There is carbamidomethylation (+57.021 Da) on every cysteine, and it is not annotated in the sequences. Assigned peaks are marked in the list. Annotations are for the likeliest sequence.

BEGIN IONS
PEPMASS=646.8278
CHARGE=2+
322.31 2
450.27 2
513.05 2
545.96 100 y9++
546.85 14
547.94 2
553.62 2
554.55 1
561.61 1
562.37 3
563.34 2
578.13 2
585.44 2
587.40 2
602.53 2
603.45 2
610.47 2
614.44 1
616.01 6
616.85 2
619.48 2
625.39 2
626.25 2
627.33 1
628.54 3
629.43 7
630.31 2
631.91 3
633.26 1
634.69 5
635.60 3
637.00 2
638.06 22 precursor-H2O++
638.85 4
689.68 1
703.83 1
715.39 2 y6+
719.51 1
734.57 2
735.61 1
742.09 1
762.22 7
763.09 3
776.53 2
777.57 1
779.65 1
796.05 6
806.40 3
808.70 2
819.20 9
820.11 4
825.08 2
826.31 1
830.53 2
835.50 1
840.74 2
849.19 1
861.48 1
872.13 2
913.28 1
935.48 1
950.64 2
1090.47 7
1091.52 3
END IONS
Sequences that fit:
- TTPYDQEILGR 0.98
Elemental formula: C56H89N15O20; Matched intensity: 44%; Bonds covered: 2 of 10; Measured neutral mass: 1291.641 Da; Order taken from the database: P3-D5, Q6-R11

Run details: The biological material was derived from Magallana gigas. Proteolytic enzyme: trypsin. Fragments were measured at unit resolution, so match them within 0.5 m/z.